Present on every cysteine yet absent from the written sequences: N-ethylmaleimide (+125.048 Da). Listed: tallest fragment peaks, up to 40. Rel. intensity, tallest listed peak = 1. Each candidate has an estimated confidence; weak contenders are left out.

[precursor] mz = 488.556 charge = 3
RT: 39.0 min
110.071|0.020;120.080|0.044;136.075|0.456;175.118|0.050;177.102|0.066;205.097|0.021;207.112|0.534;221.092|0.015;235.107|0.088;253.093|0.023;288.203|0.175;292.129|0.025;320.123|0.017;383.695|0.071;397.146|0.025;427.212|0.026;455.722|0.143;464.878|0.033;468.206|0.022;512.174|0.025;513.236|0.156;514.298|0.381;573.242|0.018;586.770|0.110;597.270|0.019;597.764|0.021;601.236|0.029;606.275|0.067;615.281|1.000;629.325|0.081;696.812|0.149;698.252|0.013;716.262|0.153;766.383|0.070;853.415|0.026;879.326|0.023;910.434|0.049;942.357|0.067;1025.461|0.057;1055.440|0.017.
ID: AYGFDGSHDPEIR
Match confidence: confident
Other candidates: none in contention
Mods: none
Calculated mass: 1462.6477 Da
Matched intensity: 91%
Backbone bonds with an ion: 11 of 12
Neutral mass: 1462.646 Da
Residues whose order the peaks leave open: P10-E11
Matched peaks:
- 615.281: y11++
- 207.112: a2
- 136.075: immonium Y
- 514.298: y4
- 288.203: y2
- 513.236: y9++
- 696.812: y12++
- 455.722: y8++
- 586.770: y10++
- 235.107: b2
- 629.325: y5
- 383.695: y6++
- 766.383: y6
- 606.275: y11-H2O++
- 177.102: GF-CO internal
- 1025.461: y9
- 175.118: y1
- 910.434: y8
- 120.080: immonium F
- 464.878: y12+++
- 427.212: y7++
- 853.415: y7
- 397.146: DGSH internal
- 292.129: b3
- 253.093: HD internal
- 205.097: GF internal
- 110.071: immonium H
- 320.123: GFD internal
- 221.092: YG internal

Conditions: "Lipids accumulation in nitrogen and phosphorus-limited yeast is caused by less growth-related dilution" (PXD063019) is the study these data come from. Organisms in this study: Yarrowia lipolytica and Rhodotorula toruloides. The sample: strain: IFO0880; material: cells; method: label-free data-dependent acquisition, Orbitrap Fusion Lumos. For digestion, trypsin was used. How were the ions fragmented? By HCD.